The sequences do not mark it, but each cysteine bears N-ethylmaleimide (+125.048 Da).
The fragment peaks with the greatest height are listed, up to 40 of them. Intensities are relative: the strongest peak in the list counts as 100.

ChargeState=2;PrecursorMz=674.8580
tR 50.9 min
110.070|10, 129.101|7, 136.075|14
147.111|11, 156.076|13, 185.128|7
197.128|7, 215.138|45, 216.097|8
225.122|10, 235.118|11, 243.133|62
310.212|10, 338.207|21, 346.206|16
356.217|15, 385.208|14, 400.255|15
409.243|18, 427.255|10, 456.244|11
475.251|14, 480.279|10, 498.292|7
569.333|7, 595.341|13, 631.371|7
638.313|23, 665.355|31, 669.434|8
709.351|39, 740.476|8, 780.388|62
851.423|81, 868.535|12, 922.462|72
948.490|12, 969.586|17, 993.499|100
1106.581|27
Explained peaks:
993.50 y10
851.42 y8
922.46 y9
243.13 b2
780.39 y7
215.14 a2
709.35 y6
1106.58 y11
638.31 y5
338.21 b3-18
409.24 b4-18
346.21 y3
356.22 b3
136.08 Y immonium
475.25 y4
147.11 y1
225.12 b2-18
427.26 b4
480.28 b5-18
498.29 b5
185.13 IA internal
569.33 b6
129.10 y1-18
Peptide: ELIAAAAAYEAQK (almost certain, 99%)
Bonds covered: 10 of 12; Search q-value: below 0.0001; Specificity: one end was not made by the enzyme

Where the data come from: The study's record names Yarrowia lipolytica and Rhodotorula toruloides. Conditions of this sample: strain: IFO0880; material: cells; method: label-free data-dependent acquisition, Orbitrap Fusion Lumos. The digesting enzyme was trypsin. MS/MS fragmentation: HCD.